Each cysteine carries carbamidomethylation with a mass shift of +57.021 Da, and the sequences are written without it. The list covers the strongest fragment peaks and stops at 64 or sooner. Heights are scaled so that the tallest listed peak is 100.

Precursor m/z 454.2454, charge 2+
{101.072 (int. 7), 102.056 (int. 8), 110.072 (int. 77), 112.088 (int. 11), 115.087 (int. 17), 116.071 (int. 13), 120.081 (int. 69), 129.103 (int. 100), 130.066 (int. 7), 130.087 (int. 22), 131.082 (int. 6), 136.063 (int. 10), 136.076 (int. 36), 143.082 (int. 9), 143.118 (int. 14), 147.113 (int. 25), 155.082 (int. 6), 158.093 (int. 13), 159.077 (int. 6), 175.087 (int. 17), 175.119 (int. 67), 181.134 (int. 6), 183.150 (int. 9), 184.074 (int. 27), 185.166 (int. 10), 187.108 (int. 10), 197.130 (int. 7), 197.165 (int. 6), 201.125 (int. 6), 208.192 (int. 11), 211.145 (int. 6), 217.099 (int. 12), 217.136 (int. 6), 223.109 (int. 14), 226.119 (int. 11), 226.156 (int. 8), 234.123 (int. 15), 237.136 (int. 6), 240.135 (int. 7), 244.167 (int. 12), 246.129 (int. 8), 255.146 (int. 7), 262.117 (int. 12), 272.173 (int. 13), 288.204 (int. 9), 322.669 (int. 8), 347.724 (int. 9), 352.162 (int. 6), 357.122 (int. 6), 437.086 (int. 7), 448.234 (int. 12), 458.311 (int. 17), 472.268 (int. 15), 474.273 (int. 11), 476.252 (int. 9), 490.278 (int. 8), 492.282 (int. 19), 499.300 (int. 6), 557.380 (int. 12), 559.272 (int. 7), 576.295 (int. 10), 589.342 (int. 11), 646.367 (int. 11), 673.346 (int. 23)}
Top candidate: GFGGMVAIR (0.99)
Mods: none; Elemental formula: C40H66N12O10S; Monoisotopic mass: 906.4746 Da; Neutral mass: 906.476 Da; Stretches of unproven order: G1-G3, V6-A7
Interpreted peaks: 112.088 [Imm-R-NH3] | 120.081 [Imm-F] | 158.093 [y1-NH3] | 175.119 [y1] | 234.123 [a3] | 262.117 [b3] | 288.204 [y2] | 458.311 [y4] | 589.342 [y5] | 646.367 [y6]

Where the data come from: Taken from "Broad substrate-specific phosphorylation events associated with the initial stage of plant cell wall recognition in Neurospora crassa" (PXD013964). Sample origin: Neurospora crassa. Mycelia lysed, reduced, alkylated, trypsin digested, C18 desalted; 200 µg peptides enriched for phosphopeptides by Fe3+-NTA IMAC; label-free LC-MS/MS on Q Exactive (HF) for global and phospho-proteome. Recorded for this sample: strain: FGSC 2489; genotype: wild type; medium: Vogel's salts, pre-grown on 2% sucrose; treatment: cellobiose; dose: 0.5%; time: 2 minute; extract: IMAC phosphopeptide enrichment. Proteolysis was carried out with trypsin.